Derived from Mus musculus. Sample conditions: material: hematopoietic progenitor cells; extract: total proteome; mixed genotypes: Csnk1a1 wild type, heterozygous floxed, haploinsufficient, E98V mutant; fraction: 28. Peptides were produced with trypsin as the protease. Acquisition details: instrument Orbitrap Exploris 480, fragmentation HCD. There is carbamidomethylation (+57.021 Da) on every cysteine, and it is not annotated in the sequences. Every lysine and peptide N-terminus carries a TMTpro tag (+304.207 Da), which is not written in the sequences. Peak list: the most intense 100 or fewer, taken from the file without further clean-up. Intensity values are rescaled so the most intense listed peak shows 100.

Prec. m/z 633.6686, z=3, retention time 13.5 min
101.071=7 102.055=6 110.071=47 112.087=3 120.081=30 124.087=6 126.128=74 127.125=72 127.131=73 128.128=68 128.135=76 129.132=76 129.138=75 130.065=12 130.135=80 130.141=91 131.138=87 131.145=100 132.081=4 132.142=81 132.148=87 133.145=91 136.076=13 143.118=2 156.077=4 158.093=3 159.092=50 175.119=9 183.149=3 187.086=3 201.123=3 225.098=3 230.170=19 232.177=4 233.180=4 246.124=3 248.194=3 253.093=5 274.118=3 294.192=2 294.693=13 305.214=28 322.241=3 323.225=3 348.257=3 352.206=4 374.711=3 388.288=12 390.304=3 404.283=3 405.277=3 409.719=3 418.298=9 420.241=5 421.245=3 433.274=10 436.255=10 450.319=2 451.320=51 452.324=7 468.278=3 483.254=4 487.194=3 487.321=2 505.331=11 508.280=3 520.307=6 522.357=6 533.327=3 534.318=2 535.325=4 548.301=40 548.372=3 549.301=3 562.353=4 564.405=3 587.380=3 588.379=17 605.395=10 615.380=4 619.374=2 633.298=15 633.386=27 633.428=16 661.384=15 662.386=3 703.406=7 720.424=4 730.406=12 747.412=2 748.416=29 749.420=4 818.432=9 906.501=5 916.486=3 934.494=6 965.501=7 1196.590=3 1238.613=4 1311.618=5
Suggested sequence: QDISWFDDHK - 0.99
Modified residues: only the fixed ones
Calculated monoisotopic mass: 1897.9820 Da
Error: +1.1 ppm
Intensity explained: 85%
Bonds covered: 9 of 9
Source protein: ATP-dependent translocase ABCB1 (Abcb1b, P06795)
Observed mass: 1897.984 Da
Residues the ladder does not order: none
Fragment matches: 451.32 [y1], 588.38 [y2], 294.69 [y2^2], 703.41 [y3], 352.21 [y3^2], 818.43 [y4], 409.72 [y4^2], 965.50 [y5], 483.25 [y5^2], 1238.61 [y7], 433.27 [b1], 548.30 [b2], 661.38 [b3], 748.42 [b4], 934.49 [b5], 1196.59 [b7], 1311.62 [b8], 730.41 [b4-18], 916.49 [b5-18], 405.28 [a1], 520.31 [a2], 720.42 [a4], 906.50 [a5], 201.12 [internal-IS], 225.10 [internal-DH-28], 246.12 [internal-SW-28], 253.09 [internal-DH], 274.12 [internal-SW], 101.07 [Imm-Q], 110.07 [Imm-H], 120.08 [Imm-F], 159.09 [Imm-W], 305.21 [whole tag], 126.13 [reporter ion], 127.13 [reporter ion], 127.13 [reporter ion], 128.13 [reporter ion], 128.14 [reporter ion], 129.13 [reporter ion], 129.14 [reporter ion], 130.14 [reporter ion], 130.14 [reporter ion], 131.14 [reporter ion], 131.15 [reporter ion], 132.14 [reporter ion], 132.15 [reporter ion], 133.15 [reporter ion], 452.32 [y1 isotope], 549.30 [b2 isotope], 662.39 [b3 isotope], 749.42 [b4 isotope]